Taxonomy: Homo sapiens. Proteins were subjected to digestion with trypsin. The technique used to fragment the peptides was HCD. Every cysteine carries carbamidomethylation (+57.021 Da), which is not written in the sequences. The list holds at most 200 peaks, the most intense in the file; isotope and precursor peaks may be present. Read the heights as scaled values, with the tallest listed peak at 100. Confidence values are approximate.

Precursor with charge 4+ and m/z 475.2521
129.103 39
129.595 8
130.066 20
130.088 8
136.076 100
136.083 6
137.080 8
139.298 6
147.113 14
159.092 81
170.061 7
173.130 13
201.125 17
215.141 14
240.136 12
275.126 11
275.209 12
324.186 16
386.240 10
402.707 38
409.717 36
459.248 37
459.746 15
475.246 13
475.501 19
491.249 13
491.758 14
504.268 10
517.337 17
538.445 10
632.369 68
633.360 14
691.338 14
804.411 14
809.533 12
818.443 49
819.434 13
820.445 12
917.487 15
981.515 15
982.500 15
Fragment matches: 147.113 y1+, 275.209 y2+, 517.337 y4+, 632.369 y5+, 818.443 y6+, 409.717 y6++, 981.515 y7+, 491.249 y7++, 201.125 b2+, 804.411 b7+, 402.707 b7++, 917.487 b8+, 459.248 b8++, 691.338 b11++, 129.103 y1-H2O+, 130.088 y1-NH3+, 129.595 y2-NH3++, 386.240 y3-H2O+, 173.130 a2+, 275.126 HH internal, 475.246 HHSI internal, 136.076 Y immonium, 159.092 W immonium, 137.080 Y immonium 13C, 459.746 b8++ 13C
Match: VTHHSIELYWDLEKK
ID confidence: 0.99
Could also be: none in contention
Mods: none; Explained intensity: 77%; Cleavages seen: 8 of 14; Source protein: Fibronectin type 3 and ankyrin repeat domains protein 1 (FANK1, Q8TC84); Residues whose order the peaks leave open: V1-T2, H3-E7, L12-E13